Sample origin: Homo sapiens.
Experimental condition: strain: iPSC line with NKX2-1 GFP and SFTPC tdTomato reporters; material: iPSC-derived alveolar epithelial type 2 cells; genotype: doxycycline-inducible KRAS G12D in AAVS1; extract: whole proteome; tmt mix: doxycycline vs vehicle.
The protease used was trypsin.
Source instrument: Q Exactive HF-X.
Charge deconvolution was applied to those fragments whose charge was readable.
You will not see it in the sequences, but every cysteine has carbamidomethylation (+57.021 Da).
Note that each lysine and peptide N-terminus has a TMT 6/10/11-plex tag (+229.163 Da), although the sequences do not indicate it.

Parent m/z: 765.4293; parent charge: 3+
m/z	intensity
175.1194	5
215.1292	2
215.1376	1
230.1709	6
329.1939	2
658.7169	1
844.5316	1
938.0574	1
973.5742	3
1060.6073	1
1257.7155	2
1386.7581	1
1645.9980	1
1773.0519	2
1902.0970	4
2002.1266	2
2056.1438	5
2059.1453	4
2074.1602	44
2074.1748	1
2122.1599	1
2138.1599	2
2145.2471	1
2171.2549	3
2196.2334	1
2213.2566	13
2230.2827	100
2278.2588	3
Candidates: {"KQEESVQKQEAM(+15.99)R": "highly likely"}
Modified residues: oxidation on M12
Molecular formula: C88[13C]12H171N24[15N]3O31S
Theoretical neutral mass: 2293.2669 Da
Mass error: -0.3 ppm
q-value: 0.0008
Order not fixed by the main ion series: K1-E3, V6-Q9, A11-M12
Matched peaks:
175.1194	5	y1+
215.1292	2	unknown
215.1376	1	unknown
230.1709	6	intact tag
329.1939	2	y3-CH4SO+
658.7169	1	unknown
844.5316	1	b3+
938.0574	1	unknown
973.5742	3	b4+
1060.6073	1	b5+
1257.7155	2	y9-CH4SO+
1386.7581	1	y10-CH4SO+
1645.9980	1	unknown
1773.0519	2	b9+
1902.0970	4	b10+
2002.1266	2	unknown
2056.1438	5	unknown
2059.1453	4	unknown
2074.1602	44	unknown
2074.1748	1	unknown
2122.1599	1	unknown
2138.1599	2	unknown
2145.2471	1	unknown
2171.2549	3	unknown
2196.2334	1	unknown
2213.2566	13	unknown
2230.2827	100	unknown
2278.2588	3	unknown